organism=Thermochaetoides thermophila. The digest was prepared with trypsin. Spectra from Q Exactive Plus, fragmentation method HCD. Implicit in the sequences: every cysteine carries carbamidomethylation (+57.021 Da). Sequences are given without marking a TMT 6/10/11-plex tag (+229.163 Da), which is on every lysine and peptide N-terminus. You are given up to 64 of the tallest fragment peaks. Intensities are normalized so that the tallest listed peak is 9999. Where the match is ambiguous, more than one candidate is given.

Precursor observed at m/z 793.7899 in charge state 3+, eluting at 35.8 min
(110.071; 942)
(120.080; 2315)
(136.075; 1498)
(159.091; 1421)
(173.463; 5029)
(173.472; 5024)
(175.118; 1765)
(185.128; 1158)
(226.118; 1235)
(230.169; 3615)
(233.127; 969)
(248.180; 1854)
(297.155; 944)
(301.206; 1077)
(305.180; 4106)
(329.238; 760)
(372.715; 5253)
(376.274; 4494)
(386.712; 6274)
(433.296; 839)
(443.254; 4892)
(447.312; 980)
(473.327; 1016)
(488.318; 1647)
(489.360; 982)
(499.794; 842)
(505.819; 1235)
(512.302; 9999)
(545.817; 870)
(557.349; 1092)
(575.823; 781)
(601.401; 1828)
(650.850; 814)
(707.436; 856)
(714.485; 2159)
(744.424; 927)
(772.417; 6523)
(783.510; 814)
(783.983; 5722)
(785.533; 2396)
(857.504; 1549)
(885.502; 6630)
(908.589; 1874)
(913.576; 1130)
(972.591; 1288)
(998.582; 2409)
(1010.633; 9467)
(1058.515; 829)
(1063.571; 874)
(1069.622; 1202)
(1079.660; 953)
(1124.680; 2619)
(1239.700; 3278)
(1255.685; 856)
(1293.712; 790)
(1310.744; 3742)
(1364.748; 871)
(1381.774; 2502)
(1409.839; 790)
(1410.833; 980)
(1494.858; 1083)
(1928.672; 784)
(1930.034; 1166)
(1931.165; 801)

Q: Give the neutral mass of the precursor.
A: Result 2378.348 Da; calc: (m/z − 1.00728) × 3.

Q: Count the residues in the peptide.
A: It has 20 residues.

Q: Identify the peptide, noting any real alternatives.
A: {"APNPYLLAADNPQALISLLR": 0.99}

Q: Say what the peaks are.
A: [(136.075, "immonium Y"), (175.118, "y1"), (185.128, "int LA"), (226.118, "int PQ"), (230.169, "tag ion"), (297.155, "int PQA"), (301.206, "b1"), (488.318, "y4"), (505.819, "y9++"), (512.302, "b3"), (601.401, "y5"), (714.485, "y6"), (744.424, "a5"), (772.417, "b5"), (857.504, "a6"), (885.502, "b6"), (913.576, "y8"), (998.582, "b7"), (1010.633, "y9"), (1069.622, "b8"), (1124.680, "y10"), (1239.700, "y11"), (1255.685, "b10"), (1293.712, "y12-NH3"), (1310.744, "y12"), (1364.748, "y13-NH3"), (1381.774, "y13"), (1494.858, "y14")]

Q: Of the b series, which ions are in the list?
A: b1, b3, b5, b6, b7, b8 and b10.

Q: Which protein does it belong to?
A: Ankyrin repeat-containing protein (CTHT_0034820, G0S6G3, Chaetomium thermophilum), residues 2 to 21.

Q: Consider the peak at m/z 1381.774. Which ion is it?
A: The ion at m/z 1381.774 is y13, corresponding to the last 13 residues (AADNPQALISLLR), charge 1+.